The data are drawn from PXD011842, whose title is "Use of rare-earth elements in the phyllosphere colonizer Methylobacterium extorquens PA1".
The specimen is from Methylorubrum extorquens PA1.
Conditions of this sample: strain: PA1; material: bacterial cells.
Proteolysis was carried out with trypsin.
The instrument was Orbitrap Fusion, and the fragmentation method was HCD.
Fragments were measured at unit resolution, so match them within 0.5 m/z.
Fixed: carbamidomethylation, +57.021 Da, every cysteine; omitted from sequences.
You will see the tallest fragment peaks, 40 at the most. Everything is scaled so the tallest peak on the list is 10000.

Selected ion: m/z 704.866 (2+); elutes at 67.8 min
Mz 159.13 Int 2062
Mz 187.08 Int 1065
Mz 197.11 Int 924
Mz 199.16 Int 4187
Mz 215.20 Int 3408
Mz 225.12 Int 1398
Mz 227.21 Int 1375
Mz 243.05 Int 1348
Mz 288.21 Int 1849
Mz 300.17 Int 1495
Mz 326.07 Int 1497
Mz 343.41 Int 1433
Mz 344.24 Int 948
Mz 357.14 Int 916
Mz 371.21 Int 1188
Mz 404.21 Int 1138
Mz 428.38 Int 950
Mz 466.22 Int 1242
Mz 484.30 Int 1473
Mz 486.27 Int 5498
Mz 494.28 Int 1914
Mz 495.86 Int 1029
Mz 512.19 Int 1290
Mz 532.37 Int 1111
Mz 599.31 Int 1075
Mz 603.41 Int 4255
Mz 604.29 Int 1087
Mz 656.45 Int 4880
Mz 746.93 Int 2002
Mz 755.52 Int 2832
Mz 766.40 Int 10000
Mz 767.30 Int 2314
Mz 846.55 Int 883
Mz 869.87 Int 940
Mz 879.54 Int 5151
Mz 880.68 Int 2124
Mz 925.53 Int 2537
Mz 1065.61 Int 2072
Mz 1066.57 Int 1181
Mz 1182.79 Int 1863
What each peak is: 159.13 Imm-W; 215.20 a2; 225.12 b2-H2O; 243.05 b2; 344.24 b3; 404.21 y4; 532.37 y5; 603.41 y6; 604.29 y6 isotope; 766.40 y7; 767.30 y7 isotope; 879.54 y8; 880.68 y8 isotope; 1065.61 y9; 1066.57 y9 isotope
Best match: ELTWLYAQTGAR (prob. 99%)
Elemental formula: C64H97N17O19; Monoisotopic mass: 1407.7147 Da; Source protein: Putative ATP-independent RNA helicase, DEAD/DEAH-box family protein (TK0001_0872, A0A2N9AJF3); Measured neutral mass: 1407.717 Da